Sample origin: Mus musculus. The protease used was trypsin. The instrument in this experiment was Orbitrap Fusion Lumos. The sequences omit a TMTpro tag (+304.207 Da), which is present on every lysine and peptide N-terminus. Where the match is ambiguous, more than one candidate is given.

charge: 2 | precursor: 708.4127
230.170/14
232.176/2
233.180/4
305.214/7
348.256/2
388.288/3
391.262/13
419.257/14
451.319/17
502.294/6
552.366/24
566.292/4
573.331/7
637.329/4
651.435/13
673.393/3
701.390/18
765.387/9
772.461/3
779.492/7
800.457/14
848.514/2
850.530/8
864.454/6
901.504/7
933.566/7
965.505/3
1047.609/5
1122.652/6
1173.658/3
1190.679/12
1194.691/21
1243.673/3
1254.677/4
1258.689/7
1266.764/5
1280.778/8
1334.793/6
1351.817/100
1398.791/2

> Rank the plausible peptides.
NM[+15.9949]AQVTK (secure, 99%)

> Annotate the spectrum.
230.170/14 ?
232.176/2 ?
233.180/4 ?
305.214/7 intact tag
348.256/2 ?
388.288/3 ?
391.262/13 a1
419.257/14 b1
451.319/17 y1
502.294/6 b2-64
552.366/24 y2
566.292/4 b2
573.331/7 b3-64
637.329/4 b3
651.435/13 y3
673.393/3 ?
701.390/18 b4-64
765.387/9 b4
772.461/3 ?
779.492/7 y4
800.457/14 b5-64
848.514/2 ?
850.530/8 y5
864.454/6 b5
901.504/7 b6-64
933.566/7 y6-64
965.505/3 b6
1047.609/5 ?
1122.652/6 ?
1173.658/3 ?
1190.679/12 ?
1194.691/21 ?
1243.673/3 ?
1254.677/4 ?
1258.689/7 ?
1266.764/5 ?
1280.778/8 ?
1334.793/6 ?
1351.817/100 ?
1398.791/2 ?

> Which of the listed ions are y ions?
y1, y2, y3, y4 and y5.

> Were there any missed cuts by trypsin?
No, none.